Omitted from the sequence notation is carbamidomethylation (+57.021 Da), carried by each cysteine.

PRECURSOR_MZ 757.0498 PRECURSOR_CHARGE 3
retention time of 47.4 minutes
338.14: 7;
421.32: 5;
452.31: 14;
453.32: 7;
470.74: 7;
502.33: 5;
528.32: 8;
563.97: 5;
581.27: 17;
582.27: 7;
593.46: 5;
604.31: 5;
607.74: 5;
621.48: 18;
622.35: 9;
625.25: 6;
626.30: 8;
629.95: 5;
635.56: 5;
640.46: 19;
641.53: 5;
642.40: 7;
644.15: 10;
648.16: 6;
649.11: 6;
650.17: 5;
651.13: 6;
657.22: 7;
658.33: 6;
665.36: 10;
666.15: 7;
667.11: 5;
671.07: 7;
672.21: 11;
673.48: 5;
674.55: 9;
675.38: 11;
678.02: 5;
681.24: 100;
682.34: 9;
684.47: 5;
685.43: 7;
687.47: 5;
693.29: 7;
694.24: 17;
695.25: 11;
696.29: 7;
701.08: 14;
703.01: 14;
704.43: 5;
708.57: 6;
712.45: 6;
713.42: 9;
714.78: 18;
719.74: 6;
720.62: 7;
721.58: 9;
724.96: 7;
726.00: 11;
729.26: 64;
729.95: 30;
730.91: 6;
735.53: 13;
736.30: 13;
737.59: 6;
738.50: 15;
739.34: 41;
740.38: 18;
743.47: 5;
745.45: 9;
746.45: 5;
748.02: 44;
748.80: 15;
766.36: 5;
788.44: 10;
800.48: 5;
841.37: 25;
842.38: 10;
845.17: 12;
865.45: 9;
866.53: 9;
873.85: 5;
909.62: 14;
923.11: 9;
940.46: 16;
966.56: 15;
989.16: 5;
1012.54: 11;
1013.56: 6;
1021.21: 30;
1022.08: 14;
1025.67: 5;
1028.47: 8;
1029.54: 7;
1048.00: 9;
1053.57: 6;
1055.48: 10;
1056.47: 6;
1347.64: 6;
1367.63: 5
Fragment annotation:
- y2, 338.14
- y3, 452.31
- y8++, 528.32
- y4, 581.27
- y4 isotope, 582.27
- y9++, 621.48
- b11++, 665.36
- b6 or y16+++, 681.24
- y5, 694.24
- y10++, 703.01
- b12++, 714.78
- b13++, 788.44
- y6, 841.37
- y6 isotope, 842.38
- b14++, 845.17
- b8, 865.45
- b15++, 909.62
- y14++, 923.11
- y7, 940.46
- b16++, 966.56
- y16++, 1021.21
- b9, 1028.47
- b17++, 1048.00
- y8, 1055.48
- y8 isotope, 1056.47
Best match: LDPVQKALYWDVM[+15.9949]LENYR (near certain)
Mods: oxidation on M13 | Mass error: +1.2 ppm | Explained intensity: 36% | Stretches of unproven order: L1-D2, P3-V4, Q5-L8

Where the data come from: Experimental condition: run type: standard; material: synthetic tryptic peptide pool. The mass spectrometer used was Orbitrap Fusion ETD, with CID as the fragmentation method. Fragment m/z values are accurate only to about 0.5. The peptides are synthetic standards.